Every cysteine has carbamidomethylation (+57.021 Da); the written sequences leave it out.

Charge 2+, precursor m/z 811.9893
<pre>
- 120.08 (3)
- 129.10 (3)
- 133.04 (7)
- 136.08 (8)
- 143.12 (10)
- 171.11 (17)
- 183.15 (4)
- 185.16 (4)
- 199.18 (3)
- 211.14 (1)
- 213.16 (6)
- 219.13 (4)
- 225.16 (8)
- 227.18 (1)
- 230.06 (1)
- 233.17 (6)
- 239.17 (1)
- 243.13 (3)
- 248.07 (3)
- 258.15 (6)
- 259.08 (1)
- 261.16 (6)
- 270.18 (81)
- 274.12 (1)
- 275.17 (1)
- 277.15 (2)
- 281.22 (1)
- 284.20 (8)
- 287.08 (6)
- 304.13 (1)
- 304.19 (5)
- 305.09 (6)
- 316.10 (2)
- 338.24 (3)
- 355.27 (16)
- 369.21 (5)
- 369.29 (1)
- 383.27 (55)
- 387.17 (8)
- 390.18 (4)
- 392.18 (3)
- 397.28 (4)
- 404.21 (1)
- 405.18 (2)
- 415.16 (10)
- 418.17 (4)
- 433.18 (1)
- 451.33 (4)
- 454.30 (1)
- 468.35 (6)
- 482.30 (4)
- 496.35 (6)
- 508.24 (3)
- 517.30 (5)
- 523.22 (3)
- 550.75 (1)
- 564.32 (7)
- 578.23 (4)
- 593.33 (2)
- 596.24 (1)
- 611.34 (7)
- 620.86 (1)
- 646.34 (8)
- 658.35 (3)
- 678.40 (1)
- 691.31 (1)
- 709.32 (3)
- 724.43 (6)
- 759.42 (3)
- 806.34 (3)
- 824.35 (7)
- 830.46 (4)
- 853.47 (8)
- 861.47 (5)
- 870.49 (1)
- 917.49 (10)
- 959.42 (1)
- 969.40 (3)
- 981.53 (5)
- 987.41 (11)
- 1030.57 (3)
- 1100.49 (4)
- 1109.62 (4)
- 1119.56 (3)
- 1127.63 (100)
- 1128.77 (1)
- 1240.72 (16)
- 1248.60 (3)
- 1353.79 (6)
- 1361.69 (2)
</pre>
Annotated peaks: 275.17 = y_2 +QK | 404.21 = y_3 +E | 517.30 = y_4 +L | 646.34 = y_5 +E | 759.42 = y_6 +I | 830.46 = y_7 +A | 917.49 = y_8 +S | 1030.57 = y_9 +L | 1127.63 = y_10 +P | 564.32 = y_10++ | 1240.72 = y_11 +I | 620.86 = y_11++ | 1353.79 = y_12 +I | 171.11 = b_2 +GI | 270.18 = b_3 +V | 383.27 = b_4 +I | 496.35 = b_5 +I | 129.10 = y_1-H2O | 258.15 = y_2-NH3 | 1109.62 = y_10-H2O | 143.12 = a_2 | 355.27 = a_4 | 468.35 = a_5 | 183.15 = int(IP-CO) | 185.16 = int(IV-CO) | 199.18 = int(II-CO) | 211.14 = int(IP) | 213.16 = int(IV) | 227.18 = int(II) | 243.13 = int(IE) | 369.21 = int(PLSA) | 482.30 = int(PLSAI) | 611.34 = int(PLSAIE)
Sequence: GIVIIPLSAIELEQK
Est. probability: 99%
Other contenders: none in contention
Molecular formula: C75H131N17O22 | Calculated mass: 1621.9655 Da | Precursor error: -0.9 ppm | Intensity explained: 66% | Bonds covered: 12 of 14 | Source protein: Circadian clock protein KaiC3 (kaiC3, P74503) | Organism: Synechocystis sp. | Observed mass: 1621.964 Da | Order not shown by the fragments: G1-I2, Q14-K15
Another precursor seems to contribute: EM[+15.9949]GVYLDYICSGLS (2+, m/z 811.86): 219.13 = y_2 | 433.18 = b_4 | 523.22 = y_5 | 596.24 = b_5 | 709.32 = b_6 | 824.35 = b_7 | 987.41 = b_8 | 1100.49 = b_9

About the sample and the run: The origin of the sample is Synechocystis sp. PCC 6803 substr. GT-I. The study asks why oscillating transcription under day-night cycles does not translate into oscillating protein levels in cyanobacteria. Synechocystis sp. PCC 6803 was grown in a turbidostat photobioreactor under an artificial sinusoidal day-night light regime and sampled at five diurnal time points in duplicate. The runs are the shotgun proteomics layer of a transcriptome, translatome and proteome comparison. The peptides result from digestion with trypsin. Note that the data were acquired on Q Exactive HF with HCD fragmentation.